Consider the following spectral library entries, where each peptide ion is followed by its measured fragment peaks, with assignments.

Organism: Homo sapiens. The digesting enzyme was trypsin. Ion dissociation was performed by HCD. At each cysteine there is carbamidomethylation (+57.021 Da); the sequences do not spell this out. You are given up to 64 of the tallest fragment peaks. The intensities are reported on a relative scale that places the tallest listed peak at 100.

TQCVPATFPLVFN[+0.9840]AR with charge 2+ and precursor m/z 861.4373
109.029[3.86]
111.044[5.40]
113.060[2.97]
119.081[7.64]
120.081[4.56] (immonium F)
125.060[4.78]
127.039[3.21]
127.076[1.56]
129.102[1.54]
133.043[12.56] (immonium C(cam))
136.075[1.37]
141.054[14.62]
141.102[1.57] (internal-PA-CO)
143.070[4.66]
155.057[1.69]
155.070[36.74]
159.065[6.38]
160.621[2.53]
169.097[1.65] (internal-PA)
173.081[5.53]
175.119[5.17] (y1)
191.091[1.73]
195.076[6.75]
199.095[2.24]
212.103[2.97] (b2-H2O)
213.088[1.48] (b2-NH3)
226.118[1.63]
230.113[44.07] (b2)
232.111[11.49] (internal-CV-CO)
246.155[26.07] (y2)
252.133[1.70] (internal-PAT-H2O)
260.106[5.47] (internal-CV)
270.146[1.39] (internal-PAT)
299.134[47.85]
325.150[3.41]
361.183[1.39] (y3)
362.149[3.11] (a3)
363.164[3.12]
370.207[5.72]
373.118[1.55] (b3-NH3)
381.176[1.37]
390.143[38.60] (b3)
398.203[21.28]
461.216[3.36] (a4)
473.279[1.40]
489.213[3.73] (b4)
508.244[2.49] (y4)
758.450[1.40]
797.531[8.96]
817.457[13.32] (y7)
930.560[1.47]
964.521[6.51] (y8)
970.505[1.53]
1065.573[6.33] (y9)
1066.561[3.09]
1114.524[1.56]
1136.598[3.92] (y10)
1215.642[3.41] (y11-H2O)
1232.681[2.57]
1233.659[100.00] (y11)
1332.714[4.15] (y12)
1333.724[4.54] (y12 isotope)
1492.759[5.51] (y13)
1493.740[3.69]
Reliability: 99%

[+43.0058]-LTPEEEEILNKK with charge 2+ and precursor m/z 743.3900
120.081[10.03]
129.102[18.99] (a1)
130.086[3.88] (y1-NH3)
136.076[4.93]
147.112[7.01] (y1)
156.113[2.13]
157.097[21.20] (b1)
175.119[7.27]
187.144[4.02]
199.108[4.57] (internal-TP)
215.139[5.53]
226.119[3.92]
227.102[9.97] (internal-PE)
244.165[2.02]
258.145[10.89] (b2)
275.207[3.43] (y2)
320.158[2.03]
356.143[6.43] (internal-PEE)
389.249[6.65] (y3)
485.190[3.46] (internal-PEEE)
502.334[7.40] (y4)
566.294[3.25] (y9++)
602.324[4.35]
605.816[3.87] (y10-H2O++)
606.314[10.68] (y10-NH3++)
614.232[5.73] (internal-PEEEE)
614.823[100.00] (y10++)
615.248[2.60]
615.416[4.92] (y5)
628.321[6.12]
629.343[4.05]
656.340[7.73] (y11-H2O++)
665.348[21.96] (y11++)
669.401[5.76]
712.890[6.22]
713.380[4.90]
721.878[3.56]
722.364[2.08]
725.369[1.87]
725.872[3.26]
727.315[5.88] (internal-PEEEEI)
734.364[2.12]
734.884[6.42] (precursor-NH3++)
840.392[3.80]
845.390[2.94]
873.506[8.04] (y7)
874.491[4.13]
883.496[3.67]
896.462[1.99]
940.521[12.42]
984.518[3.48]
1002.549[14.43] (y8)
1082.529[5.11]
1087.551[3.48]
1088.523[3.27]
1089.548[3.21]
1090.524[3.26]
1100.551[3.53]
1115.554[3.25]
1131.594[10.41] (y9)
1175.498[5.71]
1211.614[3.55] (y10-NH3)
1228.639[48.80] (y10)
1330.667[1.89]
Reliability: 99%

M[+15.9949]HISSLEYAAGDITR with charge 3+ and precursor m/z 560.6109
110.072[2.04] (immonium H)
115.087[4.60] (internal-AA-CO)
119.050[2.32]
120.081[2.73]
129.103[2.70]
136.077[100.00] (immonium Y)
143.082[4.78] (internal-AA)
158.965[1.90]
173.129[2.09] (internal-IS-CO)
175.120[12.69] (y1)
185.166[2.09]
201.124[1.77] (internal-IS)
207.114[10.65] (internal-YA-CO)
213.160[1.79]
214.087[7.42]
215.140[1.84] (internal-IT)
221.104[2.29] (b2-CH4SO)
235.109[7.26] (internal-YA)
244.094[2.57] (internal-AGD)
244.131[2.38] (y4-NH3++)
245.114[11.45]
247.110[2.29]
251.150[1.80] (internal-HI)
259.141[5.12] (y2-NH3)
263.140[4.45]
276.168[5.34] (y2)
285.104[12.41] (b2)
295.112[5.02]
316.168[2.14]
329.177[2.56]
346.141[2.69]
368.129[2.30]
389.253[29.86] (y3)
392.184[2.06]
398.188[14.52] (b3)
407.694[6.67] (b7++)
445.691[2.05]
455.970[4.52]
475.229[2.26]
485.224[8.24] (b4)
489.227[8.88] (b8++)
504.281[12.14] (y4)
515.739[2.12] (b9-H2O++)
524.746[2.40] (b9++)
525.247[2.60] (b9++ isotope)
554.242[9.76] (b5-H2O)
562.308[21.29]
572.252[8.38] (b5)
632.340[97.09] (y6)
634.338[5.49]
667.328[11.26] (b6-H2O)
685.339[11.02] (b6)
703.378[46.20] (y7)
735.861[5.79]
750.386[9.31] (b7-CH4SO)
753.372[6.15]
786.389[4.98] (a7)
796.379[2.61] (b7-H2O)
814.380[81.17] (b7)
866.439[17.12] (y8)
949.442[2.05]
977.449[16.36] (b8)
995.474[1.76]
1048.490[2.18] (b9)
Reliability: 99%

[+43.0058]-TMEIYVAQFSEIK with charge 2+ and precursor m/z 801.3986
101.071[6.23] (immonium Q)
110.071[4.90]
113.071[6.05]
120.081[4.18] (immonium F)
129.102[6.04] (y1-H2O)
130.086[4.08] (y1-NH3)
136.076[8.28] (immonium Y)
139.087[1.97]
147.059[2.20]
147.113[8.71] (y1)
157.097[100.00]
175.119[3.34]
197.128[2.20]
200.103[8.09] (internal-AQ)
215.139[4.08] (internal-EI-CO)
217.082[2.92] (internal-SE)
218.150[2.31]
235.144[4.77] (internal-YV-CO)
241.064[4.28]
243.134[5.01] (internal-EI)
248.106[16.55] (a2)
249.160[2.21] (internal-IY-CO)
258.091[3.14] (b2-H2O)
260.197[10.08] (y2)
263.139[5.20] (internal-YV)
276.101[71.29] (b2)
276.136[2.52] (internal-QF)
277.155[3.44] (internal-IY)
299.172[5.94] (internal-VAQ)
304.096[13.10]
330.166[1.99] (internal-SEI)
334.176[2.68] (internal-YVA)
346.140[5.62] (internal-FSE-H2O)
347.172[3.64] (internal-AQF)
364.150[5.26] (internal-FSE)
371.229[3.56] (y3-H2O)
376.223[2.10] (internal-IYV)
387.133[5.07] (b3-H2O)
388.187[2.59] (internal-EIY-H2O)
389.240[3.39] (y3)
405.144[48.29] (b3)
406.197[5.86] (internal-EIY)
417.179[3.99]
462.235[3.63] (internal-YVAQ)
474.198[2.52]
476.272[13.68] (y4)
477.234[2.14] (internal-FSEI)
487.255[2.69]
490.233[2.48] (a4)
492.208[2.33] (internal-QFSE)
505.266[2.98] (internal-EIYV)
518.228[5.69] (b4)
545.236[3.50]
563.246[3.31]
576.302[2.31]
623.341[11.51] (y5)
733.388[1.98] (y6-H2O)
734.373[3.38] (y6-NH3)
751.400[6.06] (y6)
822.437[16.47] (y7)
921.507[9.44] (y8)
1084.568[11.15] (y9)
1197.652[2.88] (y10)
1326.695[2.37] (y11)
Reliability: 99%

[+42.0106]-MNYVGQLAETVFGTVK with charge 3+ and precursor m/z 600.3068
120.081[5.06] (immonium F)
129.103[3.91] (y1-H2O)
133.086[5.26]
136.076[11.41] (immonium Y)
146.064[36.91] (a1)
147.113[6.77] (y1)
169.061[8.44]
173.129[7.62]
174.059[56.25] (b1)
185.129[4.86] (internal-LA)
186.088[27.05] (internal-GQ)
201.087[6.86] (internal-AE)
233.092[5.10]
235.145[8.44] (internal-YV-CO)
246.182[7.50] (y2)
250.119[41.55] (internal-NY-CO)
263.140[4.80] (internal-YV)
278.114[17.70] (internal-NY)
284.010[5.18]
285.156[20.26] (internal-VGQ)
288.102[77.39] (b2)
288.133[4.53]
290.098[3.89]
299.172[16.08] (internal-GQL)
315.041[10.71]
332.161[15.37]
347.230[7.10] (y3)
360.156[4.16]
370.209[7.62] (internal-GQLA)
377.182[18.57] (internal-NYV)
386.241[6.64] (y4-H2O)
387.203[4.30]
398.241[6.88] (internal-VGQL)
404.251[28.88] (y4)
406.144[5.02]
423.171[36.25] (a3)
451.166[61.72] (b3)
453.166[5.65]
469.278[7.46]
471.989[4.53]
496.994[9.45]
505.213[14.66]
533.209[4.72] (b4-NH3)
533.309[8.04] (y5-H2O)
550.235[28.10] (b4)
551.320[100.00] (y5)
562.261[9.05]
587.830[4.21] (y11-H2O++)
607.250[4.85]
641.293[4.92]
650.389[29.49] (y6)
658.321[6.34]
675.349[11.62]
681.358[7.06]
729.360[5.31]
751.437[50.29] (y7)
848.399[13.01] (b7)
862.469[15.67] (y8-H2O)
880.480[56.84] (y8)
933.507[17.44] (y9-H2O)
951.517[43.29] (y9)
1046.591[8.61] (y10-H2O)
1064.602[19.78] (y10)
1249.679[11.29] (y12)
Reliability: 99%